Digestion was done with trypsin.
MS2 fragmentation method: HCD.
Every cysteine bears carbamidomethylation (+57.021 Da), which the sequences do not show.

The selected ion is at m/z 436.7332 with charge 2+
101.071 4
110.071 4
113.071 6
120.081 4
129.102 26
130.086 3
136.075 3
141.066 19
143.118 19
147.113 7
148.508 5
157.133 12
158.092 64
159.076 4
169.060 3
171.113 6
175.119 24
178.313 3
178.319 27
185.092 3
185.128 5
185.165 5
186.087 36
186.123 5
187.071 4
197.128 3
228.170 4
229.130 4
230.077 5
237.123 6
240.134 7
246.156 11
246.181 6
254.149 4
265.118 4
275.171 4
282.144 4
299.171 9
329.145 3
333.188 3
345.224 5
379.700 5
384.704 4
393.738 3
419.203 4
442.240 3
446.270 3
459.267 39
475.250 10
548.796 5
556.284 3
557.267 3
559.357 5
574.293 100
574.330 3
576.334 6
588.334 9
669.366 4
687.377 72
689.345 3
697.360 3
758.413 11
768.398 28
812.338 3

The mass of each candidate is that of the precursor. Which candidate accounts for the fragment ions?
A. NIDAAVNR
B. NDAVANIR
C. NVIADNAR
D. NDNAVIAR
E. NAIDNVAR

E = NAIDNVAR. Matched b and y ion counts: 3 for A, 3 for B, 3 for C, 4 for D and 9 for E.

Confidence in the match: secure, 99%
Explained peaks:
143.118	internal-VA-CO
157.133	internal-AI-CO
158.092	a2
169.060	b2-NH3
171.113	internal-VA
175.119	y1
185.128	internal-AI
186.087	b2
229.130	y2-NH3
230.077	internal-DN
246.156	y2
282.144	b3-NH3
299.171	b3
329.145	internal-DNV
345.224	y3
442.240	y4-NH3
459.267	y4
556.284	y5-H2O
557.267	y5-NH3
574.293	y5
669.366	y6-H2O
687.377	y6
758.413	y7